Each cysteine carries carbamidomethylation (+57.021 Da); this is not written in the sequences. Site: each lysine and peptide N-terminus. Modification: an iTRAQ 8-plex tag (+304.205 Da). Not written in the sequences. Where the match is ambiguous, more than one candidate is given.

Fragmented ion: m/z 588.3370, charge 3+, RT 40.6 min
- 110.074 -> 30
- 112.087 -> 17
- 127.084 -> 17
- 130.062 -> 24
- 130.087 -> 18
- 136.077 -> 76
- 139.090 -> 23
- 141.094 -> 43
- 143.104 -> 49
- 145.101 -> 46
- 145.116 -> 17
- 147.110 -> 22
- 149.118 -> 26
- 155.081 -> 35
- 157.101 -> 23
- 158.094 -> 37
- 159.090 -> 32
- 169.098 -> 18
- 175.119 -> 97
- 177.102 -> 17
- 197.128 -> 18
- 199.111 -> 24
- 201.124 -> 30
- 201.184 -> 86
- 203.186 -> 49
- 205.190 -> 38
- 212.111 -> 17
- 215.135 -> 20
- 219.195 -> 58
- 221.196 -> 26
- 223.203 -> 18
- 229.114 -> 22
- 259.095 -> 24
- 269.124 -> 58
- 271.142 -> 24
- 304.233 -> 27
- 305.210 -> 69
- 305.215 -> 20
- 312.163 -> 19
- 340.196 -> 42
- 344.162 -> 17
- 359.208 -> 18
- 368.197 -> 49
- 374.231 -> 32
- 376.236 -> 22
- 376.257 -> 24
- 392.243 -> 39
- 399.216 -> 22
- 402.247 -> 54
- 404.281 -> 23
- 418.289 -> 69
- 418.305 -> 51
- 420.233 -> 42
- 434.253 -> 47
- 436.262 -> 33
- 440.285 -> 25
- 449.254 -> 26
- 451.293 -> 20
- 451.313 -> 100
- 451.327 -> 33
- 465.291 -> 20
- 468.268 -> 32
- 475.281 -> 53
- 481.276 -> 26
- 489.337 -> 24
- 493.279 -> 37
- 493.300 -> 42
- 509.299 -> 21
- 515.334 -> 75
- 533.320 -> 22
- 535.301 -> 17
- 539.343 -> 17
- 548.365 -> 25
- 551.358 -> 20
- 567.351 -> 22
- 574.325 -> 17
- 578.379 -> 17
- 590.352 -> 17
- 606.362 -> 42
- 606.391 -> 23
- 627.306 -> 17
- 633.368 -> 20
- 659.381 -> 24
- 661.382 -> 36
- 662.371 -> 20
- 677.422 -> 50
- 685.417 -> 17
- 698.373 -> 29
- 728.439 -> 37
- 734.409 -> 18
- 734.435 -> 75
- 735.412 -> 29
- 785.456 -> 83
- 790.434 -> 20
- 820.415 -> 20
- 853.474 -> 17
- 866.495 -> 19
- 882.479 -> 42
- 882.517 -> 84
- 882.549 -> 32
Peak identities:
175.119	y1 +R
402.247	y3 +LN
515.334	y4 +I
728.439	y6 +NV
785.456	y7 +G
882.517	y8 +P
392.243	b1 +S
493.300	b2 +T
677.422	b4 +LA
734.435	b5 +G
158.094	y1-NH3
535.301	y10-NH3²⁺
475.281	b2-H2O
465.291	a2
578.379	a3
269.124	internal-PGN
271.142	internal-GNV
440.285	internal-NVIL
481.276	internal-PGNVI
112.087	Imm-R-NH3
305.215	cleaved tag
Proposed sequence: STLAGFPGNVILNR
Est. probability: 0.90
Next best: none close
PTMs: only the fixed ones
Elemental formula: C72[13C]7H131N22[15N]O22
Bond coverage: 10 of 13
Source protein: Peptidase M60 domain-containing protein (LOC101082993, A0ABI7YEF2)
Neutral mass: 1761.989 Da
Stretches of unproven order: L3-A4, N9-V10, L12-N13

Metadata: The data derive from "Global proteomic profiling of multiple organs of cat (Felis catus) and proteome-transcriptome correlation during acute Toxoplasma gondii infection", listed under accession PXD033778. The analysed material came from Felis catus. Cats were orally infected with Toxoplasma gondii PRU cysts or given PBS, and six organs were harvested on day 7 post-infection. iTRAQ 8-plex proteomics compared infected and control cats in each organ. The sample: time: 7 days post-infection. Digestion enzyme: trypsin. The measurements were made on TripleTOF 5600.